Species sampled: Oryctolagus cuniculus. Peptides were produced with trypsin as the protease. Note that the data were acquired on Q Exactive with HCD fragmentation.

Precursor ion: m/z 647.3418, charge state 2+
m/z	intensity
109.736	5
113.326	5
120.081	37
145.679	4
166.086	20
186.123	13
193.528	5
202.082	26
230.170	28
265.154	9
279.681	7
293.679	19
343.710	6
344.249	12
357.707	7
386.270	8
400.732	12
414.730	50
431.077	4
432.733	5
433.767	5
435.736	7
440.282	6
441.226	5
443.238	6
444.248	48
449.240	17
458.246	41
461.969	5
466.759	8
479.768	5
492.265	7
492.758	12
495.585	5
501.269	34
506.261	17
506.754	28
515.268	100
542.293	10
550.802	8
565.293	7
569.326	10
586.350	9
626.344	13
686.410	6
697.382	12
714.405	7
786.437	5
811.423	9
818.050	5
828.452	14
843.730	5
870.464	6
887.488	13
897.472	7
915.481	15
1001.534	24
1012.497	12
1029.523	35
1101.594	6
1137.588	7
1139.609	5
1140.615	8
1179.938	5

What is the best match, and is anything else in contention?
[+229.1629]-RAEGANSNVF
How sure: firm, 99%
Not ruled out: none

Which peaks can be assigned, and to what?
120.081 [imm F], 166.086 [y1], 202.082 [internal-NS], 230.170 [tag ion], 265.154 [y2], 357.707 [b5^2], 386.270 [b1], 414.730 [b6^2], 440.282 [b2-NH3], 449.240 [b7-H2O^2], 458.246 [b7^2], 506.261 [b8-H2O^2], 506.754 [b8-NH3^2], 515.268 [b8^2], 569.326 [b3-NH3], 586.350 [b3], 626.344 [b4-NH3], 686.410 [a5], 697.382 [b5-NH3], 714.405 [b5], 811.423 [b6-NH3], 828.452 [b6], 887.488 [a7], 897.472 [b7-H2O], 915.481 [b7], 1001.534 [a8], 1012.497 [b8-NH3], 1029.523 [b8]

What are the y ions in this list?
y1 and y2.